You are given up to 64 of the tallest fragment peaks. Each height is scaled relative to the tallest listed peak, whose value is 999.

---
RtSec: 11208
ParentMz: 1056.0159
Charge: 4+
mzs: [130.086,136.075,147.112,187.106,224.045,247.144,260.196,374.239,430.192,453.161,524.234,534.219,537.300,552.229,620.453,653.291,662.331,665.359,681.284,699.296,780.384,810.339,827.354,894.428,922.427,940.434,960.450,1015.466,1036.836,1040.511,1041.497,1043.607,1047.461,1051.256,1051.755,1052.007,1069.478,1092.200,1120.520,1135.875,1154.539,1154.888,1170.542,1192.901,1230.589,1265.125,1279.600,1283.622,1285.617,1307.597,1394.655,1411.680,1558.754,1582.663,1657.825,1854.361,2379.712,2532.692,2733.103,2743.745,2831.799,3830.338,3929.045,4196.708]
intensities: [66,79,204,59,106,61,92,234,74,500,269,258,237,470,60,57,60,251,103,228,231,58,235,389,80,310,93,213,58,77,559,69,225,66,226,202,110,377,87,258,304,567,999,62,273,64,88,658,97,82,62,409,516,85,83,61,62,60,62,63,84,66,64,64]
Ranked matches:
1. (+42.01)-GEHGFIGC(+57.02)RKVTGTLDANRSSYDVFQLEFNDGAYNIK (prob. 90%)
Precursor error: +7.7 ppm | Bonds covered: 13 of 36 | From protein: Fascin (FSCN1, Q16658) | Residues: 390-426 | Order not shown by the fragments: G1-V11, T12-D23, Q26-L27, G32-A33
Fragment assignments: 130.086 (y1-NH3), 136.075 (immonium Y), 147.112 (y1), 247.144 (int. VF), 260.196 (y2), 374.239 (y3), 453.161 (int. SSYD), 537.300 (y4), 665.359 (y6), 780.384 (y7), 894.428 (y8), 1041.497 (y9), 1051.755 (precursor-NH3⁴⁺), 1052.007 (precursor-NH3⁴⁺+i), 1170.542 (y10), 1283.622 (b11), 1394.655 (y12-NH3), 1411.680 (y12), 1558.754 (y13), 1657.825 (y14)

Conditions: Organism: Homo sapiens. Protein cleavage by trypsin. Fragmentation mode: HCD.